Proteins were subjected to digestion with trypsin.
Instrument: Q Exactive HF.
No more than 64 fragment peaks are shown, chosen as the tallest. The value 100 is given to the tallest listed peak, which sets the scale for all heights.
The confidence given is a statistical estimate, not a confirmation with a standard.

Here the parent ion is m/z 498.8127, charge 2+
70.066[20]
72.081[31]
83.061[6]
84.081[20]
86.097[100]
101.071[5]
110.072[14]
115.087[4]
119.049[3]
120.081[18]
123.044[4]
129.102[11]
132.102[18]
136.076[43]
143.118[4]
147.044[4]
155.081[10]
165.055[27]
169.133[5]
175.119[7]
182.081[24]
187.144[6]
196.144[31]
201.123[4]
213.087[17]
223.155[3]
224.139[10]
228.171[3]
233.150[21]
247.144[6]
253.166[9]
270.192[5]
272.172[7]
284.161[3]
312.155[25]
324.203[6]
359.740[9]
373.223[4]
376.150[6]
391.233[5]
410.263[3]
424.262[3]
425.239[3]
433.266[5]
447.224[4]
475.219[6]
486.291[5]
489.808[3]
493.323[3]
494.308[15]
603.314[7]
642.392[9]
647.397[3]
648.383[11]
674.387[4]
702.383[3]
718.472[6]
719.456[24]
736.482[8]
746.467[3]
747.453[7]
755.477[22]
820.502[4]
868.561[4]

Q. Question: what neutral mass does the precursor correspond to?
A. 995.611 Da, calculated as (m/z − 1.00728) × 2.

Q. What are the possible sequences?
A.
- QLLRPGVTL | 99%

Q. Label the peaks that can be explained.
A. 70.066 -> imm. P, 72.081 -> imm. V, 86.097 -> imm. L/I, 101.071 -> a1, 132.102 -> y1, 155.081 -> int PG, 201.123 -> int VT, 224.139 -> b2-H2O, 233.150 -> y2, 270.192 -> int LR, 324.203 -> b6-H2O++, 424.262 -> b8-H2O++, 433.266 -> b8++, 486.291 -> y5, 489.808 -> parent-H2O++, 493.323 -> b4-H2O, 494.308 -> b4-NH3, 642.392 -> y6, 647.397 -> b6-H2O, 648.383 -> b6-NH3, 746.467 -> b7-H2O, 747.453 -> b7-NH3, 755.477 -> y7, 868.561 -> y8

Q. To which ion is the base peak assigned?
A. At m/z 86.097 the ion is imm. L/I, which denotes the immonium ion of leucine or isoleucine.